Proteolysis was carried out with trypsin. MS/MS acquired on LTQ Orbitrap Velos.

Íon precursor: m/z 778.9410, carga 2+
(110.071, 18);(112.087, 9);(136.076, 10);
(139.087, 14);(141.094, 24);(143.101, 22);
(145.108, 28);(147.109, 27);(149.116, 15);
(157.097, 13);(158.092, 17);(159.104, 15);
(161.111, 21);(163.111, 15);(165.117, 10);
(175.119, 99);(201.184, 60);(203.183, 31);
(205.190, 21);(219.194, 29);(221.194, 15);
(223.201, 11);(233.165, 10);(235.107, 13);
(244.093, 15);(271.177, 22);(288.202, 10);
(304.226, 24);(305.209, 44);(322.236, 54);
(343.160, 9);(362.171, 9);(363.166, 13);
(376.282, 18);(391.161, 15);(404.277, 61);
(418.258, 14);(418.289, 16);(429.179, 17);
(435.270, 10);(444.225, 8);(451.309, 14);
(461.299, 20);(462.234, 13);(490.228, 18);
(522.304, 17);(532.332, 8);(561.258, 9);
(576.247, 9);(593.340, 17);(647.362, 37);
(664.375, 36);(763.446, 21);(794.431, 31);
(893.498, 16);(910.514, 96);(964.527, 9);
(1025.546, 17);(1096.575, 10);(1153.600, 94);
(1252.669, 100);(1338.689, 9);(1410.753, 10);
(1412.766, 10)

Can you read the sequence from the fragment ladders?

With a charge of 2+, the precursor at m/z 778.9410 amounts to 1555.867 Da as a neutral molecule.

y ions: C-terminus first, starting mass water plus a proton (19.018):
y1 175.119: +156.101 = R
y2 288.202: +113.083 = L/I
y3 435.270: +147.068 = F
y4 522.304: +87.034 = S
y5 593.340: +71.036 = A
y6 664.375: +71.035 = A
y7 763.446: +99.071 = V
y8 910.514: +147.068 = F
y9 1025.546: +115.032 = D
y10 1096.575: +71.029 = A
y11 1153.600: +57.025 = G
How far from the last y ion to MH+? 403.27 = V with the terminal +304.21

b series, N-terminal residue first, counted from a proton (1.007):
b1 404.277: +403.270 = V with the terminal +304.21
b2 461.299: +57.022 = G
b3 532.332: +71.033 = A
b4 647.362: +115.030 = D
b5 794.431: +147.069 = F
b6 893.498: +99.067 = V
b7 964.527: +71.029 = A

Matched to (+304.21)-VGADFVAASFIR, 1555.867 Da calc. The mass differences alone cannot distinguish L from I.

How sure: confident, 99%
Peak labels: 112.087 is R-NH3 immonium; 158.092 is y1-NH3; 175.119 is y1; 235.107 is SF internal; 244.093 is GAD internal; 271.177 is y2-NH3; 288.202 is y2; 305.209 is cleaved tag; 362.171 is DFV internal; 376.282 is a1; 391.161 is GADF internal; 404.277 is b1; 435.270 is y3; 461.299 is b2; 522.304 is y4; 532.332 is b3; 593.340 is y5; 647.362 is b4; 664.375 is y6; 763.446 is y7; 794.431 is b5; 893.498 is b6; 910.514 is y8; 964.527 is b7; 1025.546 is y9; 1096.575 is y10; 1153.600 is y11